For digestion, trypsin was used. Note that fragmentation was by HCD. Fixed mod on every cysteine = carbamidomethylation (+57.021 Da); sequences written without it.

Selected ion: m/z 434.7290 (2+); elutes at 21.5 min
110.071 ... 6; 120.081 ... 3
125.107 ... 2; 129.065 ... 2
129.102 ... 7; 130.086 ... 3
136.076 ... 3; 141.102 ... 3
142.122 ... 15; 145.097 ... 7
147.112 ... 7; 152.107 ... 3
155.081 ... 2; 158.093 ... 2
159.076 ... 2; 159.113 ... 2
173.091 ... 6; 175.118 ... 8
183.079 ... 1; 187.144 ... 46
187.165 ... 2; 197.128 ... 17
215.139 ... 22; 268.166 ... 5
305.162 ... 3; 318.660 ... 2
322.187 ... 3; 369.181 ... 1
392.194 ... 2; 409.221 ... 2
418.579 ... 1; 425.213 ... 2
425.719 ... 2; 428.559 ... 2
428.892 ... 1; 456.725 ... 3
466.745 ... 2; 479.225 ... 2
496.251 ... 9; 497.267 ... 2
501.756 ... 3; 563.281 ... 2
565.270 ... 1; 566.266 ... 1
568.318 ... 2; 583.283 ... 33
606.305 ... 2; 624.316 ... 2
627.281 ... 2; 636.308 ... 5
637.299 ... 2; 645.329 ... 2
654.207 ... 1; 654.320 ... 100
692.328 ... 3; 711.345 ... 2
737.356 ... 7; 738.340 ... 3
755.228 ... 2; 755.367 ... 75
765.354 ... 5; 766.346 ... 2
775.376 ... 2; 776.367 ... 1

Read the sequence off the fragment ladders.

At charge 2+, a precursor m/z of 434.7290 gives a neutral mass of 867.443 Da.

y-ion series, C-terminus onward, starting at 19.018 (water plus a proton):
y1 175.118: +156.100 = R
y2 322.187: +147.069 = F
y3 409.221: +87.034 = S
y4 496.251: +87.030 = S
y5 583.283: +87.032 = S
y6 654.320: +71.037 = A
y7 755.367: +101.047 = T
MH+ exceeds the last y ion by 113.08, corresponding to L/I

Spectrum assigned to ITASSSFR (calc. 867.445 Da). The masses do not tell L from I, so that choice is not read from the ladders.

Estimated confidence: 0.99
Annotated peaks: 175.118 = y1 | 322.187 = y2 | 409.221 = y3 | 496.251 = y4 | 583.283 = y5 | 654.320 = y6 | 755.367 = y7 | 215.139 = b2 | 158.093 = y1-NH3 | 305.162 = y2-NH3 | 392.194 = y3-NH3 | 479.225 = y4-NH3 | 565.270 = y5-H2O | 636.308 = y6-H2O | 637.299 = y6-NH3 | 318.660 = y6-H2O^2+ | 737.356 = y7-H2O | 738.340 = y7-NH3 | 369.181 = y7-H2O^2+ | 197.128 = b2-H2O | 268.166 = b3-H2O | 187.144 = a2 | 145.097 = internal TA-CO | 155.081 = internal TA-H2O | 159.076 = internal AS | 173.091 = internal TA | 120.081 = immonium F